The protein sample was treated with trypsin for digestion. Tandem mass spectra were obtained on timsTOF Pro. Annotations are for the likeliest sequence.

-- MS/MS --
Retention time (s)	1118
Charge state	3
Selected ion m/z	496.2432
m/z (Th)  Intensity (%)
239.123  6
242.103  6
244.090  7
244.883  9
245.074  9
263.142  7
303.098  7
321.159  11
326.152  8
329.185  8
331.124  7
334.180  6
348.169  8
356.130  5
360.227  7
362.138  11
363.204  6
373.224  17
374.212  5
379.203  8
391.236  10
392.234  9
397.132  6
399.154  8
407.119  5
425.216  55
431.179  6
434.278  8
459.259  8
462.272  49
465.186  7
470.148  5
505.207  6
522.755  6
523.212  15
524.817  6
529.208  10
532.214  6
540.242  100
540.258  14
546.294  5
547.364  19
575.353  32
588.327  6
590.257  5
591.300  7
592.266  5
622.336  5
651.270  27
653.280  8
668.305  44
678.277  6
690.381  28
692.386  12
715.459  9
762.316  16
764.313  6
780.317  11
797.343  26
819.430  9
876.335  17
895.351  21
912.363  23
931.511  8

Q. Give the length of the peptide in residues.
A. Peptide length = 12 residues.

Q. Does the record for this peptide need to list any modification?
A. Modifications to report: none.

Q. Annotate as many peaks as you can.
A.
y2-NH3 321.159
internal QDS 331.124
internal YVA 334.180
b3-H2O 373.224
b3-NH3 374.212
b3 391.236
y3 425.216
a4 434.278
b4 462.272
b9-H2O^2 522.755
y4-NH3 523.212
y4 540.242
a5 547.364
b5 575.353
y5-NH3 651.270
y5 668.305
b6 690.381
y6-NH3 780.317
y6 797.343
b7 819.430
y7-NH3 895.351
y7 912.363

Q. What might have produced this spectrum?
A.
#1 KYVAIDEQDSYR - firm, 99%

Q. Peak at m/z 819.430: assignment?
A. Ion: b7. m/z: 819.430. Corresponds to the first 7 residues (KYVAIDE), charge 1+.